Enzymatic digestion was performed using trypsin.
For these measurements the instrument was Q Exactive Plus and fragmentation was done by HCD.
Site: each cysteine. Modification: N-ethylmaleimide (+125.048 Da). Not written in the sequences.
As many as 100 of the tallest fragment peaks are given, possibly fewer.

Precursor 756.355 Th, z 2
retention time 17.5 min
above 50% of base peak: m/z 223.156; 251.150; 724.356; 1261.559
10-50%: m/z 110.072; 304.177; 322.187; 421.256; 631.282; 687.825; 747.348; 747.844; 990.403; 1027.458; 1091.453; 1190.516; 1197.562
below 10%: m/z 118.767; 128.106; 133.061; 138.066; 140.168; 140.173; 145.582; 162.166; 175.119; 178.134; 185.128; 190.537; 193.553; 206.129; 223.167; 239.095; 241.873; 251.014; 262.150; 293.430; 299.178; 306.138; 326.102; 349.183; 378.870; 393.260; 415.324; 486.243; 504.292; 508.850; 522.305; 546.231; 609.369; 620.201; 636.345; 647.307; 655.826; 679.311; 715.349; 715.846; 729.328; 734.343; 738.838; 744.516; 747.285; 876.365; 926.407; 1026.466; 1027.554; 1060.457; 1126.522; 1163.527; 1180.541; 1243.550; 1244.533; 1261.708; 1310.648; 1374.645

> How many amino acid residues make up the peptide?
It has 13 residues.

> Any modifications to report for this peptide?
Yes. To report: oxidation on M7.

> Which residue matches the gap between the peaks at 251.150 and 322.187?
The gap equals 71.037 and corresponds to alanine (A), which has a residue mass of 71.037.

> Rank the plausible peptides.
HIAVTNM[+15.9949]NEHSSR
Probability correct: 99%

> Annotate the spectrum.
223.156 a2, 251.150 b2, 1261.559 y11, 724.356 p-CH4SO^2, 1197.562 y11-CH4SO, 110.072 Imm-H, 1091.453 y9, 322.187 b3, 421.256 b4, 687.825 y12^2, 747.844 p-NH3^2, 304.177 b3-H2O, 747.348 p-H2O^2, 1190.516 y10, 631.282 y11^2, 1027.458 y9-CH4SO, 990.403 y8, 486.243 y4, 349.183 y3, 1126.522 y10-CH4SO, 393.260 a4, 1374.645 y12, 655.826 y12-CH4SO^2, 522.305 b5, 175.119 y1, 729.328 y6, 1243.550 y11-H2O, 1310.648 y12-CH4SO, 1244.533 y11-NH3, 546.231 y9^2, 1026.466 b9, 876.365 y7, 504.292 b5-H2O, 926.407 y8-CH4SO, 679.311 y12-NH3^2, 185.128 internal IA, 636.345 b6, 262.150 y2, 1163.527 b10

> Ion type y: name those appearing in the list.
y1, y2, y3, y4, y6, y7, y8, y9, y10, y11 and y12.

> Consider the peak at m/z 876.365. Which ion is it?
Identity of m/z 876.365: y7 - the last 7 residues (MNEHSSR), charge 1+.

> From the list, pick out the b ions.
b2, b3, b4, b5, b6, b9 and b10.

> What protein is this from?
Kinesin heavy chain (Khc, P17210), residues 198 to 210; it is shared, with other genes numbering 1.